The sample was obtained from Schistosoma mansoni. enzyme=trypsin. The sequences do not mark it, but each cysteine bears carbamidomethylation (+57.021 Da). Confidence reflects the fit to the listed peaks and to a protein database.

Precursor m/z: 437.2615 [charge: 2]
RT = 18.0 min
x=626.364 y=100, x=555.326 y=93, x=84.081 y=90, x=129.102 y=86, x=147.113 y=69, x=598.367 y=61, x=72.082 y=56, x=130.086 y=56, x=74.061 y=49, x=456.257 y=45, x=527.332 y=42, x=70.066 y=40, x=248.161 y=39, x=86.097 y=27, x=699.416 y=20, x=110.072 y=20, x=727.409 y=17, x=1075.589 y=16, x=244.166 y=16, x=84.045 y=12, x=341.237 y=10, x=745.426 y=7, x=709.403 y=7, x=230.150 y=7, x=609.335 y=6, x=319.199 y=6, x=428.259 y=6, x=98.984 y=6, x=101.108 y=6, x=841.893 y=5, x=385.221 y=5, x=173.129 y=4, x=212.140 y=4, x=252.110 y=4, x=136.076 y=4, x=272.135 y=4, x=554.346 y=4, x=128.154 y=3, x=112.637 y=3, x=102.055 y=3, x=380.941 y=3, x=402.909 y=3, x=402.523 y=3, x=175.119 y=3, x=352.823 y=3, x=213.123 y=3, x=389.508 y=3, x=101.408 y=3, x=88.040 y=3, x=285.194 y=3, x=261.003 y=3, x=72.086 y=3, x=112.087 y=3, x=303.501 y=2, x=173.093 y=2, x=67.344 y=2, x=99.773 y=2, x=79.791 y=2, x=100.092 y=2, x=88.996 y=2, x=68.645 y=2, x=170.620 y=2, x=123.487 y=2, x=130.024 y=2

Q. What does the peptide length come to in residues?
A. Number of residues: 8.

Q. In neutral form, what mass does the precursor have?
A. 872.508 Da, found by subtracting 1.00728 from the m/z and multiplying the difference by 2.

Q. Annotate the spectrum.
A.
m/z 147.11: y1
m/z 248.16: y2
m/z 319.20: y3
m/z 272.14: b2
m/z 385.22: b3
m/z 456.26: b4
m/z 555.33: b5
m/z 626.36: b6
m/z 727.41: b7
m/z 129.10: y1-H2O
m/z 130.09: y1-NH3
m/z 230.15: y2-H2O
m/z 609.34: b6-NH3
m/z 709.40: b7-H2O
m/z 527.33: a5
m/z 598.37: a6
m/z 699.42: a7
m/z 428.26: precursor-H2O 2+
m/z 173.09: int AT
m/z 72.08: immonium V
m/z 74.06: immonium T
m/z 84.08: immonium K-NH3
m/z 86.10: immonium L/I
m/z 88.04: immonium D
m/z 101.11: immonium K
m/z 112.09: immonium R-NH3

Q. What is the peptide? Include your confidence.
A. RDIAVATK [99%]

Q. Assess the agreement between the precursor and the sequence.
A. m/z calculated: 437.2613. Resulting error: +0.6 ppm.